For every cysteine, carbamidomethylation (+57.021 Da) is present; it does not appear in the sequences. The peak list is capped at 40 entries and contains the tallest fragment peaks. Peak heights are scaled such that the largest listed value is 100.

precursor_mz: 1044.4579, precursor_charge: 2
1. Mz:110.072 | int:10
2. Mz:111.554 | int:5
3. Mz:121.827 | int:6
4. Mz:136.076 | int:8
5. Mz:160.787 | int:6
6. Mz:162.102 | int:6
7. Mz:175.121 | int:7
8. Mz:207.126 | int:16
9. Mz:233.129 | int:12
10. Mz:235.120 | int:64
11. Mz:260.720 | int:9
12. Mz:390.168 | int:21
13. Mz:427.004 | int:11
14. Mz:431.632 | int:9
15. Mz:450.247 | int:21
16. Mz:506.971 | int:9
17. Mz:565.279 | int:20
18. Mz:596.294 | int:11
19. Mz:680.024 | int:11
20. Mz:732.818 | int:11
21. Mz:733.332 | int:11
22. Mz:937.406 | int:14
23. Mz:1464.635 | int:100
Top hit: PYEPHPSEVDQEDDQFR (prob. 90%)
Calculated mass: 2086.8868 Da | Bond coverage: 6 of 16 | Protein: Calpain-8 (CAPN8, A6NHC0) | Organism: Homo sapiens
Peak annotations: 110.072 imm. H, 136.076 imm. Y, 175.121 y1, 207.126 internal PH-CO, 233.129 a2, 235.120 internal PH, 390.168 b3, 450.247 y3, 565.279 y4, 732.818 y12++, 937.406 b8, 1464.635 y12

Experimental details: Sample organism: Homo sapiens. The spectra were recorded with HCD fragmentation.